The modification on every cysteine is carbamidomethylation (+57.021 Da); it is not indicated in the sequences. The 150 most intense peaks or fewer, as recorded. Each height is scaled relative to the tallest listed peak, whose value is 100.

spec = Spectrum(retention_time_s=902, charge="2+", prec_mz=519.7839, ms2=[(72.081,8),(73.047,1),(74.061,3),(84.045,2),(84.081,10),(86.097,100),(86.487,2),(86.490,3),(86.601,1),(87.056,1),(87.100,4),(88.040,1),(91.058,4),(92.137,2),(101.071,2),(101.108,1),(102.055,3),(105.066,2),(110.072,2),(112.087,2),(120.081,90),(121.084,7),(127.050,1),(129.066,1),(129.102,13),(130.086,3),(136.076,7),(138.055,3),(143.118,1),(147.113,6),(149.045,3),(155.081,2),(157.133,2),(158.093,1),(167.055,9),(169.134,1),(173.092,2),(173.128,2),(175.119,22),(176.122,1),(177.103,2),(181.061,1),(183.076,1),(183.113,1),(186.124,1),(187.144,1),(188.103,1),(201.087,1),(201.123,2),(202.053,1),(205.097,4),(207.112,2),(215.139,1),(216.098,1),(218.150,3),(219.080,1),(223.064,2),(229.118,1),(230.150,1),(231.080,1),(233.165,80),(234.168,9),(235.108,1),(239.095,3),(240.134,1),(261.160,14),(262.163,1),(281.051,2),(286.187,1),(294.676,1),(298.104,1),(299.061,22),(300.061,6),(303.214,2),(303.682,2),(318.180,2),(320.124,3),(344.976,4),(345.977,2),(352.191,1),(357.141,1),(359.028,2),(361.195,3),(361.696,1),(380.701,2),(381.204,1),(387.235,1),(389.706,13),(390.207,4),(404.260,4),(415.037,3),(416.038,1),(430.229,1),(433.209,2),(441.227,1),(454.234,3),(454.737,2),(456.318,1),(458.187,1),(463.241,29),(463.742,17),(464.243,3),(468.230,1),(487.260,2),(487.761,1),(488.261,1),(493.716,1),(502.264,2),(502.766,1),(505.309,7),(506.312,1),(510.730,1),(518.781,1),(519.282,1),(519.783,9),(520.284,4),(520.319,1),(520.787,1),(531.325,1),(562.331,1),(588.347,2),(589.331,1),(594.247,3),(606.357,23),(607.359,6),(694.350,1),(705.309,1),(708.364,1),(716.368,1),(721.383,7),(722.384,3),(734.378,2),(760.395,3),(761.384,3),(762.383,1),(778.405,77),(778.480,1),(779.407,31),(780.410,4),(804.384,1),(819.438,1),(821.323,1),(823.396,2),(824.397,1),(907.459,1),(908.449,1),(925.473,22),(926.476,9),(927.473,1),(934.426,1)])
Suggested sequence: LFGDTTTKR
Confidence: 0.99
Modified residues: none
Monoisotopic mass: 1037.5506 Da
Precursor mass error: +2.6 ppm
Intensity explained: 78%
Order taken from the database: none
Fragment annotation: 74.061 imm T, 84.081 imm K-NH3, 86.097 imm L/I, 88.040 imm D, 101.108 imm K, 112.087 imm R-NH3, 120.081 imm F, 121.084 imm F M+1, 158.093 y1-NH3, 175.119 y1, 176.122 y1 M+1, 177.103 internal FG-CO, 205.097 internal FG, 230.150 internal TK, 233.165 a2, 234.168 a2 M+1, 261.160 b2, 262.163 b2 M+1, 286.187 y2-NH3, 294.676 y5-H2O^2, 303.214 y2, 303.682 y5^2, 318.180 b3, 320.124 internal FGD, 352.191 y6-H2O^2, 361.195 y6^2, 361.696 y6^2 M+1, 380.701 y7-H2O^2, 381.204 y7-H2O^2 M+1, 387.235 y3-NH3, 389.706 y7^2, 390.207 y7^2 M+1, 404.260 y3, 433.209 b4, 454.234 y8-H2O^2, 454.737 y8-H2O^2 M+1, 463.241 y8^2, 463.742 y8^2 M+1, 464.243 y8^2 M+2, 505.309 y4, 506.312 y4 M+1, 519.783 parent^2, 520.284 parent^2 M+1, 520.787 parent^2 M+2, 588.347 y5-H2O, 589.331 y5-NH3, 606.357 y5, 607.359 y5 M+1, 721.383 y6, 722.384 y6 M+1, 760.395 y7-H2O, 761.384 y7-NH3, 762.383 y7-NH3 M+1, 778.405 y7, 779.407 y7 M+1, 780.410 y7 M+2, 907.459 y8-H2O, 908.449 y8-NH3, 925.473 y8, 926.476 y8 M+1, 927.473 y8 M+2

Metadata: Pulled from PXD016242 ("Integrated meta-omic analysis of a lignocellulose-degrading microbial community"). Conditions of this sample: organism: SEM1b microbial consortium (Ruminiclostridium thermocellum, Coprothermobacter proteolyticus, Methanothermobacter thermautotrophicus and others); material: cells from culture; medium: spruce cellulose medium; time: 23 h. Digestion of the proteins employed trypsin. MS instrument: Q Exactive | fragmentation: HCD.